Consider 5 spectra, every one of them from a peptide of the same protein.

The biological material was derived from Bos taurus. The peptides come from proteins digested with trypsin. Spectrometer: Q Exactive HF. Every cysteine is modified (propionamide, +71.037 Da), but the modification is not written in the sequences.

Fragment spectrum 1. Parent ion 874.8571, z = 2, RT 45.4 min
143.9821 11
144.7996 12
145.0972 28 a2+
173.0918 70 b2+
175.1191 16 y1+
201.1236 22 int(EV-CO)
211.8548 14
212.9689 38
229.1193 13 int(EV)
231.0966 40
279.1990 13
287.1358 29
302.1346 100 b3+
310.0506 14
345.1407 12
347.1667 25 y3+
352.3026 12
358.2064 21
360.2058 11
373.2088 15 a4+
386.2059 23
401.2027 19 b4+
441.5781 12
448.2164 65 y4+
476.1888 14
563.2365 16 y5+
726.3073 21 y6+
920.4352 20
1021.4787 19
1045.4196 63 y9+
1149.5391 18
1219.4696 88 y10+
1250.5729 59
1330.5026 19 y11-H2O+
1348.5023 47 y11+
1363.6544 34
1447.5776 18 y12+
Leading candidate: TAEVECGDFYN[Deamidated]TGDR - 0.99

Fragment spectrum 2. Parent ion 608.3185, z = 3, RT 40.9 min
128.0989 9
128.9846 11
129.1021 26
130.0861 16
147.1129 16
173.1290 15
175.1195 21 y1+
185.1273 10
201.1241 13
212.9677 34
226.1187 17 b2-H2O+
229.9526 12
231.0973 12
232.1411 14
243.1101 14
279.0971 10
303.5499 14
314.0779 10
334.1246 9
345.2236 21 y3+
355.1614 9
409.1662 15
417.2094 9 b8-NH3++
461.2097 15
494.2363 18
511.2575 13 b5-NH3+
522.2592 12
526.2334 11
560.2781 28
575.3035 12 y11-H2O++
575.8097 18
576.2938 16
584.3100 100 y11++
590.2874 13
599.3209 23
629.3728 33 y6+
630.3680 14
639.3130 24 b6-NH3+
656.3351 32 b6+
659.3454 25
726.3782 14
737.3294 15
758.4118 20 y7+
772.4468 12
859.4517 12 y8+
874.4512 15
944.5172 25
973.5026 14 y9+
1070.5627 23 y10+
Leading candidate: DKGNIQPPNTEGNIGIR - 0.99

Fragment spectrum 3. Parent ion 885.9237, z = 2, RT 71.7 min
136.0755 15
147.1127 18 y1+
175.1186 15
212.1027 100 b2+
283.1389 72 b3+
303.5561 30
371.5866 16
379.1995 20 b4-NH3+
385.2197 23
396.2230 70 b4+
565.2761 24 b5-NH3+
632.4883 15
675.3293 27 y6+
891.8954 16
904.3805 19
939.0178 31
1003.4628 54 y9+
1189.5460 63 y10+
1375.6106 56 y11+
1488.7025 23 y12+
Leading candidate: NPALWWVNDQGDEVK - 0.99

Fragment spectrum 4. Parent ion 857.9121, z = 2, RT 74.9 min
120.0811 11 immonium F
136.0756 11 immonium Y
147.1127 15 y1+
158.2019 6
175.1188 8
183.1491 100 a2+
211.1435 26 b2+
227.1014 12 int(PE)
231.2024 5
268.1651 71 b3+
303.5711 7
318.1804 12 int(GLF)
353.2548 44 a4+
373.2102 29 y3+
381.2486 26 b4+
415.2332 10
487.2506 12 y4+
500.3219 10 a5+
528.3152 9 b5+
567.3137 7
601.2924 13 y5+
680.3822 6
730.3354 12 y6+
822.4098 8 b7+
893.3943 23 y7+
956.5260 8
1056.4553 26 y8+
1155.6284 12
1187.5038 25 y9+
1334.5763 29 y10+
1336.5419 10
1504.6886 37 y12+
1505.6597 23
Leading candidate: PIGLFMYYENNPEK - 0.99

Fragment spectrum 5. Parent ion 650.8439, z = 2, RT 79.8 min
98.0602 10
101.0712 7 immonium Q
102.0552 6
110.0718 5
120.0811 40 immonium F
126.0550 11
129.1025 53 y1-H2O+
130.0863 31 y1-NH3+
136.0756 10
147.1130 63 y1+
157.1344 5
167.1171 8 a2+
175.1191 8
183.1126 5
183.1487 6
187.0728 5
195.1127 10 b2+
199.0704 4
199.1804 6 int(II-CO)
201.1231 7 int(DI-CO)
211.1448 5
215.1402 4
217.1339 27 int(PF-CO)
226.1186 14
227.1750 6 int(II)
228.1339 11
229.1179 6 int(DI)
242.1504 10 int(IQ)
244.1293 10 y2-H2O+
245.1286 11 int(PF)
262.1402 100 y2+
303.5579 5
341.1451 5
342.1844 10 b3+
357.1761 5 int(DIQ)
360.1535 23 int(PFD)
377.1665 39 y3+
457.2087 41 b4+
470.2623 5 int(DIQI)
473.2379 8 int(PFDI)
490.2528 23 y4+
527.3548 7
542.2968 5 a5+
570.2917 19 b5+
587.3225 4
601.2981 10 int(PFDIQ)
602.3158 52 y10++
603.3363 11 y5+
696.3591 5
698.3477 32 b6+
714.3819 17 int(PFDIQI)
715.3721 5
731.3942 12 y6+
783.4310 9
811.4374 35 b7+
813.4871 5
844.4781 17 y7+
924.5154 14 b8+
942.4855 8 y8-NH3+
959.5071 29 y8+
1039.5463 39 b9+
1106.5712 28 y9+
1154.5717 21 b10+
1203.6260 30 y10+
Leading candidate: PPFDIQIIDDK - 0.99

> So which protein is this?
Acyl-coenzyme A synthetase ACSM1, mitochondrial (ACSM1, Q9BEA2).

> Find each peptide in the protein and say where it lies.
NPALWWVNDQGDEVK (71-85), PPFDIQIIDDK (394-404), DKGNIQPPNTEGNIGIR (403-419), PIGLFMYYENNPEK (425-438), TAEVECGDFYNTGDR (439-453).

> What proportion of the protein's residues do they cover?
Sequence coverage: 70/577 residues, 12%.